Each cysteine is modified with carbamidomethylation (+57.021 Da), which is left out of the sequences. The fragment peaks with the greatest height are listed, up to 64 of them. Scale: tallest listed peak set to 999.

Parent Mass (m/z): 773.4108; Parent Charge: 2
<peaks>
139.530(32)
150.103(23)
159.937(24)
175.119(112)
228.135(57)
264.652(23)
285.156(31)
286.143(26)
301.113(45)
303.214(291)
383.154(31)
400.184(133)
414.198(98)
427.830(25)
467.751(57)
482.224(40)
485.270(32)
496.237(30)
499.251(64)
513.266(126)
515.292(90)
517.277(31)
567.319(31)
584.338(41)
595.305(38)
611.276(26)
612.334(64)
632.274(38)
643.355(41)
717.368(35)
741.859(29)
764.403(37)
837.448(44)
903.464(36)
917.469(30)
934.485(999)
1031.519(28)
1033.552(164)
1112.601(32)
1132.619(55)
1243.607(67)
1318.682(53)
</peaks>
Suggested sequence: INGEVVPGHQPDKR - firm, 99%
Modified residues: none
Precursor mass error: +0.7 ppm
Share of listed intensity explained: 85%
Backbone bonds with an ion: 9 of 13
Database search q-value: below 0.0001
Peak identities: 175.119 [y1] | 228.135 [b2] | 285.156 [b3] | 301.113 [int NGE] | 303.214 [y2] | 400.184 [int NGEV] | 414.198 [b4] | 467.751 [y8++] | 485.270 [a5] | 496.237 [b5-NH3] | 513.266 [b5] | 515.292 [y4] | 517.277 [y9++] | 584.338 [a6] | 595.305 [b6-NH3] | 612.334 [b6] | 632.274 [int PGHQPD] | 643.355 [y5] | 764.403 [parent-H2O++] | 903.464 [b9] | 917.469 [y8-NH3] | 934.485 [y8] | 1031.519 [b10] | 1033.552 [y9] | 1132.619 [y10] | 1243.607 [b12] | 1318.682 [y12]

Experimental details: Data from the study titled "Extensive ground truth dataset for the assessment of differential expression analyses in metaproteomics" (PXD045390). Proteins were proteolysed with trypsin. These are HCD spectra acquired on Orbitrap Exploris 480.